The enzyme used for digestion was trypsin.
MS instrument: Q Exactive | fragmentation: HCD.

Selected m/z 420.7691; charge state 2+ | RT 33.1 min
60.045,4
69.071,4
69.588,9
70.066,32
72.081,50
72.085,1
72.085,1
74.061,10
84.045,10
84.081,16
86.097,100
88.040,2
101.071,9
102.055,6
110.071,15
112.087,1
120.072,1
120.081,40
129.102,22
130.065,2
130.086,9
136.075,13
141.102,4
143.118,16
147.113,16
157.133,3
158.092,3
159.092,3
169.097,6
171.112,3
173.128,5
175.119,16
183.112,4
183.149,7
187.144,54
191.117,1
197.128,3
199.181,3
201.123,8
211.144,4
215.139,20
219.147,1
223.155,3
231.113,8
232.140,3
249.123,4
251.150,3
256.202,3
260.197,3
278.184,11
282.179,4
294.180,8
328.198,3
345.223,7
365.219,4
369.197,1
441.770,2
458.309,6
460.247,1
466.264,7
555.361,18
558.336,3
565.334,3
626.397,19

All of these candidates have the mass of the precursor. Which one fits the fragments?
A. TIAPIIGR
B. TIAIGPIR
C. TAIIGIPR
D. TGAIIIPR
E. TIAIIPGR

A, i.e. TIAPIIGR. For the b and y ions, the match counts are 8 for A, 5 for B, 3 for C, 1 for D and 6 for E.

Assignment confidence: 99%
Annotated peaks:
70.066 → imm. P
74.061 → a(1)
86.097 → imm. L/I
112.087 → imm. R-NH3
141.102 → internal AP-CO
143.118 → internal IG-CO
158.092 → y(1)-NH3
169.097 → internal AP
171.112 → internal IG
175.119 → y(1)
183.149 → internal PI-CO
187.144 → a(2)
197.128 → b(2)-H2O
211.144 → internal PI
215.139 → b(2)
232.140 → y(2)
278.184 → y(5)²⁺
282.179 → internal IAP
328.198 → y(3)-NH3
345.223 → y(3)
365.219 → b(4)-H2O
458.309 → y(4)
555.361 → y(5)
626.397 → y(6)